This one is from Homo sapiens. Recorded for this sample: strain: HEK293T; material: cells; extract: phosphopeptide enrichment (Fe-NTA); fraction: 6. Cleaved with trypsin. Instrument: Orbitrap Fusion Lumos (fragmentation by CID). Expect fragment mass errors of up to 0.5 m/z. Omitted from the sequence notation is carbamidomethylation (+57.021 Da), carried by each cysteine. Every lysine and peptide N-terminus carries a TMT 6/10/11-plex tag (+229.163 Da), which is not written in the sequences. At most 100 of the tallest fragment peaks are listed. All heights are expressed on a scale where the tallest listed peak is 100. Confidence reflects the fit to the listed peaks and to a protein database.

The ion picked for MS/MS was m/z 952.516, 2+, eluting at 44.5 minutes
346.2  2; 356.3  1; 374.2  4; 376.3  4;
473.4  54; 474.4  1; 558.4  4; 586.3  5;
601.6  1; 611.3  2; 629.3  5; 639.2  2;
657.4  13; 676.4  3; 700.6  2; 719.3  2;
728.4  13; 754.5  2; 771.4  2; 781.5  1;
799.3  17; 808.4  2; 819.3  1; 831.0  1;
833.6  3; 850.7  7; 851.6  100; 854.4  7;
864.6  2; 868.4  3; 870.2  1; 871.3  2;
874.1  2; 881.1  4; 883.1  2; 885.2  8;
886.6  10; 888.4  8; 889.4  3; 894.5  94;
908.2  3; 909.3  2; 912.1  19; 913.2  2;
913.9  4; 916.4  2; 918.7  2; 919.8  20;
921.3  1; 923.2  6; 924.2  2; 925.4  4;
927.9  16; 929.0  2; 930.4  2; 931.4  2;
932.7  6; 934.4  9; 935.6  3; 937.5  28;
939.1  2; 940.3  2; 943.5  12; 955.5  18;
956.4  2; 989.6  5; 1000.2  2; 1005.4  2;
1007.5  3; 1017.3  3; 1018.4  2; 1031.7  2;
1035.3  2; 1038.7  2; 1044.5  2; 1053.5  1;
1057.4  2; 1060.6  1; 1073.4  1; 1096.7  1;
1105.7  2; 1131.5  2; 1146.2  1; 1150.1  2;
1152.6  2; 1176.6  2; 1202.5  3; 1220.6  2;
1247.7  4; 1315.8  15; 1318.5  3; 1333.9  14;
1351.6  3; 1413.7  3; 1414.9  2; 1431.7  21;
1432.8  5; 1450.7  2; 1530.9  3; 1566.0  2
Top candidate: GSPSVAASS[+79.9663]PPAIPK
Chance of being right: 98%
Competing matches: none in contention
PTMs: phosphorylation on S9
Calculated mass: 1903.0222 Da
Cleavages seen: 9 of 14
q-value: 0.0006
Observed mass: 1903.017 Da
Order not shown by the fragments: G1-S2, P3-S4, V5-A6, P10-A12
Interpreted peaks:
376.3,y1
473.4,y2
586.3,y3
851.6,y6
1105.7,y8
1530.9,y13
374.2,b2
558.4,b4
728.4,b6
799.3,b7
886.6,b8
1318.5,b12
1431.7,b13
833.6,y6-H2O
1007.5,y8-H3PO4
868.4,b8-H2O
955.5,b9-H3PO4
1220.6,b12-H3PO4
1333.9,b13-H3PO4
1413.7,b13-H2O
629.3,a5
771.4,a7
657.4,b5 or y4
943.5,prec-H2O^2
474.4,y2+i
956.4,b9-H3PO4+i
1414.9,b13-H2O+i